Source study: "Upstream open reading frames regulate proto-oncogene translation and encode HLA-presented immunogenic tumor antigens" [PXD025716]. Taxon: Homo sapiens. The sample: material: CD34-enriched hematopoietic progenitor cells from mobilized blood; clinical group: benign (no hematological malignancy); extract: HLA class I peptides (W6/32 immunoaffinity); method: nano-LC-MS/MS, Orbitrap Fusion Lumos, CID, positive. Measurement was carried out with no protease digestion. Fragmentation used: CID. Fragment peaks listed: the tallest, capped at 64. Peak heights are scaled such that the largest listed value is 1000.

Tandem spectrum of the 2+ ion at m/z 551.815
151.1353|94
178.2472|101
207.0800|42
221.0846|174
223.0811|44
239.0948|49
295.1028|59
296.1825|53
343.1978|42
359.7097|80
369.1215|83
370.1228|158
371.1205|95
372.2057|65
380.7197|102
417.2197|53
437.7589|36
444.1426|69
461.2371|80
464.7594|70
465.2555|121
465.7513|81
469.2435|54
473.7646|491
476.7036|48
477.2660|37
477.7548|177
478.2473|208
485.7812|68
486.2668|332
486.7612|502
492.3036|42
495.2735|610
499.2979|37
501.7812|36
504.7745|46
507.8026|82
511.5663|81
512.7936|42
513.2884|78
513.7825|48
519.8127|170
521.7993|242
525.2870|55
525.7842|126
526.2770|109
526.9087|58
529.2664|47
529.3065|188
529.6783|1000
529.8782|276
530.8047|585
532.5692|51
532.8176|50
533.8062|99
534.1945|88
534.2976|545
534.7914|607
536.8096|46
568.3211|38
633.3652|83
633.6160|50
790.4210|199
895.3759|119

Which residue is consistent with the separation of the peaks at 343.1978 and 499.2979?
The residue matching the gap of 156.1001 is arginine (R), residue mass 156.1011.

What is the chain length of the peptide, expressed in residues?
9 residues long.

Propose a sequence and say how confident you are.
RRFGSRPNL
Posterior probability: 99%
Could also be: none

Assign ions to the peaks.
b2-NH3 296.1825
y3 343.1978
b6-NH3^2 372.2057
b6^2 380.7197
y8-H2O^2 464.7594
y8-NH3^2 465.2555
y8^2 473.7646
b8-H2O^2 477.2660
b8-NH3^2 477.7548
b8^2 486.2668
y4 499.2979
y5-H2O 568.3211
y7 790.4210